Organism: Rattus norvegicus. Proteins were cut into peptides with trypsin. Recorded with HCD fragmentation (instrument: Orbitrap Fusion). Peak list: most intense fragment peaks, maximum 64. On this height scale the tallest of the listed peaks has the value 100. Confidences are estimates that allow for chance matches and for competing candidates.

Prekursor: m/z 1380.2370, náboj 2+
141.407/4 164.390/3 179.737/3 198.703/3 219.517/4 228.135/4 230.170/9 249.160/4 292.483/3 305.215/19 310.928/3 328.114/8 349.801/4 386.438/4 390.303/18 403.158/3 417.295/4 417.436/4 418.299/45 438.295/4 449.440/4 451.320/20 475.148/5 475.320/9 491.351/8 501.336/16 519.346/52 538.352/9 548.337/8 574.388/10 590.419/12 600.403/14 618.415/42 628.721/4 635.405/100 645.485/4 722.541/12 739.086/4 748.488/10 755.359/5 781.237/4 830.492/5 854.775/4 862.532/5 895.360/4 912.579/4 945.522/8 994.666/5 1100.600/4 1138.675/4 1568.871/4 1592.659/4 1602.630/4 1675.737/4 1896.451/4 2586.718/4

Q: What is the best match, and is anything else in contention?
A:
1) (tmtpro)-LTVPDDM(ox)AANC(cam)IYLNIPSK(tmtpro), probability 99%

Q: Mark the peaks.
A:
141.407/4 [?] 164.390/3 [?] 179.737/3 [?] 198.703/3 [?] 219.517/4 [?] 228.135/4 [int. LN] 230.170/9 [?] 249.160/4 [?] 292.483/3 [?] 305.215/19 [whole tag] 310.928/3 [?] 328.114/8 [int. PDD] 349.801/4 [?] 386.438/4 [?] 390.303/18 [a1] 403.158/3 [?] 417.295/4 [?] 417.436/4 [?] 418.299/45 [b1] 438.295/4 [?] 449.440/4 [?] 451.320/20 [y1] 475.148/5 [int. PDDM(ox)] 475.320/9 [?] 491.351/8 [a2] 501.336/16 [b2-H2O] 519.346/52 [b2] 538.352/9 [y2] 548.337/8 [?] 574.388/10 [?] 590.419/12 [a3] 600.403/14 [b3-H2O] 618.415/42 [b3] 628.721/4 [?] 635.405/100 [y3] 645.485/4 [?] 722.541/12 [?] 739.086/4 [?] 748.488/10 [y4] 755.359/5 [?] 781.237/4 [?] 830.492/5 [b5] 854.775/4 [?] 862.532/5 [y5] 895.360/4 [?] 912.579/4 [?] 945.522/8 [b6] 994.666/5 [?] 1100.600/4 [?] 1138.675/4 [y7] 1568.871/4 [?] 1592.659/4 [?] 1602.630/4 [?] 1675.737/4 [?] 1896.451/4 [?] 2586.718/4 [?]

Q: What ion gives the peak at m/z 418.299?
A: The m/z 418.299 peak is b1, meaning the first residue (L), charge 1+.